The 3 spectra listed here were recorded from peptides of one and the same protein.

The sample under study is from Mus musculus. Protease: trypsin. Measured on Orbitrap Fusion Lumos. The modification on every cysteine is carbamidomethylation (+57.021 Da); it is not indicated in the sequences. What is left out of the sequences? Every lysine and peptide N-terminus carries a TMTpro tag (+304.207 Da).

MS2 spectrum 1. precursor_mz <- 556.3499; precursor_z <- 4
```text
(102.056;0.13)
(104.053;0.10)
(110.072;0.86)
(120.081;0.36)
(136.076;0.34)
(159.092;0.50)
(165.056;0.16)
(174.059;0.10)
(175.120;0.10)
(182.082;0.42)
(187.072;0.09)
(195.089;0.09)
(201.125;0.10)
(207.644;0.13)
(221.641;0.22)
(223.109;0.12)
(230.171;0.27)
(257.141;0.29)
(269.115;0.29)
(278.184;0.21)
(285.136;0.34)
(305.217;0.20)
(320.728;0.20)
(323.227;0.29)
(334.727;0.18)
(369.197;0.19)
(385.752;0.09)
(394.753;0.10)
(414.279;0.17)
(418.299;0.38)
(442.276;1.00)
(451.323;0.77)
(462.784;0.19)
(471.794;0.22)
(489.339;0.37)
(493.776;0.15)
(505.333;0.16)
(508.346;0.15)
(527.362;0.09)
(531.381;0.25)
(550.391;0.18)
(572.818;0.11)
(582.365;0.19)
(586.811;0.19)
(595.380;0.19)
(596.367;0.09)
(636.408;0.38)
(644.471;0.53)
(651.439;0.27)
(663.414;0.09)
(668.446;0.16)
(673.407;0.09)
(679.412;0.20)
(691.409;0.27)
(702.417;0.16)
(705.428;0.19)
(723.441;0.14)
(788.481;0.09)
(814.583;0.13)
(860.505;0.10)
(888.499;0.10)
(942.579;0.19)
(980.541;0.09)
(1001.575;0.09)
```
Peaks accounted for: 451.323 -> y1 +K, 550.391 -> y2 +V, 651.439 -> y3 +T, 394.753 -> y4(2+) +H, 942.579 -> y6 +PG, 471.794 -> y6(2+), 442.276 -> b1 +H, 221.641 -> b1(2+), 278.184 -> b2(2+) +L, 668.446 -> b3 +I, 334.727 -> b3(2+), 385.752 -> y4-18(2+), 462.784 -> y6-18(2+), 414.279 -> a1, 527.362 -> a2, 110.072 -> H immonium, 159.092 -> W immonium, 305.217 -> whole tag
ID: HLILWSLLPGHTVK
Estimated probability: 0.99

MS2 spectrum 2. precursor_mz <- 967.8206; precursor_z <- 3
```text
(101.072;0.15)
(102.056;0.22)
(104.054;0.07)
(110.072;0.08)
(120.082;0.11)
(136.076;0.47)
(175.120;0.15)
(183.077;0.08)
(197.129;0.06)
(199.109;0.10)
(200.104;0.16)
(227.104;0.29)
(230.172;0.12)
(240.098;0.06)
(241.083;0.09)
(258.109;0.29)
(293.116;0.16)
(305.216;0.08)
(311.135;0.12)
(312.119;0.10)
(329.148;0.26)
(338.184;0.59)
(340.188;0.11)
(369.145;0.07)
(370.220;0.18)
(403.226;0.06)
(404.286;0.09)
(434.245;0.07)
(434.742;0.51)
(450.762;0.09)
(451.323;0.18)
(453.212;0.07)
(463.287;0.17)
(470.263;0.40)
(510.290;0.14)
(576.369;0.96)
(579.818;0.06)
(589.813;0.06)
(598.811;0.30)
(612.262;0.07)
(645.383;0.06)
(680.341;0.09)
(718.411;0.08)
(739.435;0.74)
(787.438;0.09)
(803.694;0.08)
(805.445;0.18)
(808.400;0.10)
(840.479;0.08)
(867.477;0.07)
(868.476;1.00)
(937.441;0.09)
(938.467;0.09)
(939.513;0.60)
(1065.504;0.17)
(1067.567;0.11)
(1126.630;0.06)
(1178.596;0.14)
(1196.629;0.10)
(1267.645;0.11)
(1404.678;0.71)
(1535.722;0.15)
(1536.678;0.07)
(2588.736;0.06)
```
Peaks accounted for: 175.120 -> y1 +R, 338.184 -> y2 +Y, 453.212 -> y3 +D, 680.341 -> y5 +IN, 808.400 -> y6 +Q, 937.441 -> y7 +E, 1065.504 -> y8 +Q, 1178.596 -> y9 +I, 1404.678 -> y11 +PE, 1535.722 -> y12 +M, 463.287 -> b2 +SA, 576.369 -> b3 +L, 739.435 -> b4 +Y, 868.476 -> b5 +E, 939.513 -> b6 +A, 1067.567 -> b7 +Q, 1196.629 -> b8 +E, 1267.645 -> b9 +A, 840.479 -> a5, 199.109 -> internal-PE-28, 200.104 -> internal-AQ, 227.104 -> internal-PE, 240.098 -> internal-QE-18, 258.109 -> internal-QE, 293.116 -> internal-YE, 311.135 -> internal-EAQ-18, 329.148 -> internal-EAQ, 340.188 -> internal-PEI, 101.072 -> Q immonium, 102.056 -> E immonium, 104.054 -> M immonium, 136.076 -> Y immonium, 305.216 -> whole tag
ID: SALYEAQEAVMPEIQEQINDYR
Estimated probability: 0.99

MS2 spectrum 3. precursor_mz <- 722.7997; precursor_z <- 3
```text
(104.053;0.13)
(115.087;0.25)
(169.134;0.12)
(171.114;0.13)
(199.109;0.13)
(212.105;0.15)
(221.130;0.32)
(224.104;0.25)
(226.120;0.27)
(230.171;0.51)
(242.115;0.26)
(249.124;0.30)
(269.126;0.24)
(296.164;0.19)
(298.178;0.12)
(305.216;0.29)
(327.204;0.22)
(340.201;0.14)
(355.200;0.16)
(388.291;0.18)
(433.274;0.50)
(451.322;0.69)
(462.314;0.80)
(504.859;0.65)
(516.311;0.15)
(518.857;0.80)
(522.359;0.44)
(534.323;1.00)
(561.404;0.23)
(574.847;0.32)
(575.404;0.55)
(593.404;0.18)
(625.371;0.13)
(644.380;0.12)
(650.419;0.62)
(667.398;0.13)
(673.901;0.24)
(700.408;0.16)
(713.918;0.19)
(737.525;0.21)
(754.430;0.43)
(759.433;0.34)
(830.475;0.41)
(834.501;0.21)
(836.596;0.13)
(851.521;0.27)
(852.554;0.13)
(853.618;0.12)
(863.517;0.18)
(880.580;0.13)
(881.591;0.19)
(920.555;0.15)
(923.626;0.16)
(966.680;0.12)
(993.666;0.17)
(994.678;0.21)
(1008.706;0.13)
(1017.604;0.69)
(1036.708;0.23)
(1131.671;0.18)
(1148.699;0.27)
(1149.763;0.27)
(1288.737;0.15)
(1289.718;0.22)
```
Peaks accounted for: 451.322 -> y1 +K, 522.359 -> y2 +A, 593.404 -> y3 +A, 650.419 -> y4 +G, 920.555 -> y8, 1017.604 -> y9 +P, 737.525 -> b1 +K, 836.596 -> b2 +V, 923.626 -> b3 +S, 462.314 -> b3(2+), 1036.708 -> b4 +L, 518.857 -> b4(2+), 575.404 -> b5(2+) +L, 1008.706 -> a4, 212.105 -> internal-PGG, 269.126 -> internal-PGGG, 305.216 -> whole tag
ID: KVSLLPGGGVGAAK
Estimated probability: 0.99

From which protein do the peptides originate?
Rho guanine nucleotide exchange factor 11 (Arhgef11, Q68FM7).